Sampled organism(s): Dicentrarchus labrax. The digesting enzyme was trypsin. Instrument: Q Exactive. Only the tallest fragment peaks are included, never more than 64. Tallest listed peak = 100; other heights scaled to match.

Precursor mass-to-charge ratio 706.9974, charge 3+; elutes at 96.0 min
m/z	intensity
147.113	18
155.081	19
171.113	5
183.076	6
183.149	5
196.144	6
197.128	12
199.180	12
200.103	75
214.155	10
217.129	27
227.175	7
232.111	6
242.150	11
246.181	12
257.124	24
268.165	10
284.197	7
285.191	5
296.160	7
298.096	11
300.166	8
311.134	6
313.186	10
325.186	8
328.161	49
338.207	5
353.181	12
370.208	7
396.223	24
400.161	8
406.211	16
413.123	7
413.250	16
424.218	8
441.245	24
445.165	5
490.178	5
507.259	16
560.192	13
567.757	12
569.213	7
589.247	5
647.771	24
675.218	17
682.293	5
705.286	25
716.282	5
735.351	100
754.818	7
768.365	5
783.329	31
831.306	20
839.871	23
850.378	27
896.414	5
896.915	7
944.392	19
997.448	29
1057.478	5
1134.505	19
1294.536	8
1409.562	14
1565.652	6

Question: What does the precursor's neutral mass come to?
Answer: From (m/z − 1.00728) × 3 we get 2117.970 Da.

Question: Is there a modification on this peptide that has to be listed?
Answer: Yes. Modification entry: deamidation on N9, carbamidomethylation on C10 and carbamidomethylation on C17.

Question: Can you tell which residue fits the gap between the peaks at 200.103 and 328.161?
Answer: The interval measures 128.058 and matches glutamine (Q), residue mass 128.059.

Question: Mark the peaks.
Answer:
147.113 → y1
246.181 → y2
406.211 → y3
507.259 → y4
735.351 → y6
850.378 → y7
997.448 → y8
1134.505 → y9
567.757 → y9^2
1294.536 → y10
647.771 → y10^2
1409.562 → y11
705.286 → y11^2
754.818 → y12^2
1565.652 → y13
783.329 → y13^2
839.871 → y14^2
896.414 → y15^2
200.103 → b3
328.161 → b4
441.245 → b5
311.134 → b4-NH3
424.218 → b5-NH3
300.166 → a4
413.250 → a5
171.113 → int(IG)
199.180 → int(II-CO)
214.155 → int(QI-CO)
227.175 → int(II)
242.150 → int(QI)
257.124 → int(GAQ)
284.197 → int(IIG)
298.096 → int(C[+57.0215]H)
313.186 → int(AQI)
370.208 → int(GAQI)
400.161 → int(HFD)
413.123 → int(N[+0.9840]C[+57.0215]H)
445.165 → int(C[+57.0215]HF)
490.178 → int(PMTC[+57.0215])
560.192 → int(N[+0.9840]C[+57.0215]HF)
589.247 → int(PMTC[+57.0215]V)
896.915 → y15^2 isotope

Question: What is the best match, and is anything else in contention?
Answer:
1. AGAQIIGVN[+0.9840]C[+57.0215]HFDPMTC[+57.0215]VK (confidence 99%)

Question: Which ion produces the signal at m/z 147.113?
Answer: m/z 147.113 is due to y1, that is, the last residue (K), charge 1+.

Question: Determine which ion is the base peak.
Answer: m/z 735.351 corresponds to y6, i.e. the last 6 residues (PMTCVK), charge 1+.